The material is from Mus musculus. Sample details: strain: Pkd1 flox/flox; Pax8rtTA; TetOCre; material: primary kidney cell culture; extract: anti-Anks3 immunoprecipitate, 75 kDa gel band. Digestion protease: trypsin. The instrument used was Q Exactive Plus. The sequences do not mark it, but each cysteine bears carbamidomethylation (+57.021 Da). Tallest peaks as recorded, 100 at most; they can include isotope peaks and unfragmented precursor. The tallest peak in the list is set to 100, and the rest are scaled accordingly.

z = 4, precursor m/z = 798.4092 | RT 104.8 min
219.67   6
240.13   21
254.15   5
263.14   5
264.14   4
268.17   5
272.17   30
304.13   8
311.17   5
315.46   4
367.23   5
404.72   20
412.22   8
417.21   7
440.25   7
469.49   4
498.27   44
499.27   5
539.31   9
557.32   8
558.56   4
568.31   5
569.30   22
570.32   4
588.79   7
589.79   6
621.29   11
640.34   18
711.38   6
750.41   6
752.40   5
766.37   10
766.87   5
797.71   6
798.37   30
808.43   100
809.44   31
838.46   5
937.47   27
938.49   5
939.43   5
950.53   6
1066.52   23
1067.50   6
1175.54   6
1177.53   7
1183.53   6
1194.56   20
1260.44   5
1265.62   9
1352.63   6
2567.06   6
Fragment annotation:
y2	272.17
y4	498.27
y5	569.30
y6	640.34
y7	711.38
y8	808.43
y8^2	404.72
y9	937.47
y10	1066.52
y11	1194.56
y12	1265.62
y13	1352.63
b6	557.32
y11-17	1177.53
y11-18^2	588.79
b3-18	254.15
b4-18	367.23
b6-18	539.31
b11-18	950.53
internal AAP	240.13
internal AAPA	311.17
internal PATAA	412.22
y4+i	499.27
y8+i	809.44
ID: AVTIATPATAAPAAVSAATTTSAQEEPAAAPEPR (confidence 0.90)
Elemental formula: C136H224N38O50; Theoretical neutral mass: 3189.6154 Da; Mass error: -2.4 ppm; Explained intensity: 70%; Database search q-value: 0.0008; Source protein: Serine/arginine repetitive matrix protein 1 (Srrm1, Q52KI8); Residues: 877-910; Order not shown by the fragments: A1-T6, P7-T21, P31-E32, P33-R34